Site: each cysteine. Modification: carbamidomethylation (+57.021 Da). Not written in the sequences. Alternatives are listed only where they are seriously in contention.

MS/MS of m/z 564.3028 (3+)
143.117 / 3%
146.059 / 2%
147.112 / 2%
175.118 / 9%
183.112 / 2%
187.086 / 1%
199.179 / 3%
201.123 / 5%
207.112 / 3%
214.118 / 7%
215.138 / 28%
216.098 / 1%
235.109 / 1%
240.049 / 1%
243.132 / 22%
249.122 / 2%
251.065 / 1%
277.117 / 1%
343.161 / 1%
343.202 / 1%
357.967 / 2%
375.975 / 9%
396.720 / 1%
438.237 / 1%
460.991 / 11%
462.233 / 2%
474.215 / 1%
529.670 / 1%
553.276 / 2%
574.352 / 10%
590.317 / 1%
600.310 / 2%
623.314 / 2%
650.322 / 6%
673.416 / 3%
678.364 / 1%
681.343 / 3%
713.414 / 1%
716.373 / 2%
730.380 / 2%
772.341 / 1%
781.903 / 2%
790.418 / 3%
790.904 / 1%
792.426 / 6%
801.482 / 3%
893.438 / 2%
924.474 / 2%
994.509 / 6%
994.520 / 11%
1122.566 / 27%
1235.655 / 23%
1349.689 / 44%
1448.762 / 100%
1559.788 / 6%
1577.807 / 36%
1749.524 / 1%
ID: LEVNLQAMK[+14.0157]AQFER
Confidence: 0.90
Mods: methylation on K9 | Share of listed intensity explained: 76% | Backbone bonds with an ion: 9 of 13 | Protein: Myosin-9 (MYH9, P35579) | Residues: 1558-1571 | Organism: Homo sapiens | Order taken from the database: A7-M8, A10-E13
Identified fragments:
ion	m/z
y12+	1448.762
y11+	1349.689
y13+	1577.807
a2+	215.138
y9+	1122.566
y10+	1235.655
b2+	243.132
y1+	175.118
internal VN	214.118
y13-H2O+	1559.788
y5+	650.322
y8+	994.509
y6+	792.426
y12-NH3++	716.373
y9-NH3++	553.276
internal FE-CO	249.122
internal FE	277.117
internal EVN	343.161
b4-H2O+	438.237
y6++	396.720

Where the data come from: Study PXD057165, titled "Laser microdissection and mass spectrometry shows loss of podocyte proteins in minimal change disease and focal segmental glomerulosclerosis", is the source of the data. Sample species: Homo sapiens. Recorded for this sample: material: kidney glomeruli (laser-microdissected, FFPE biopsy); clinical group: control (time zero kidney transplant). Digested with trypsin. The experiment used Q Exactive as its mass spectrometer.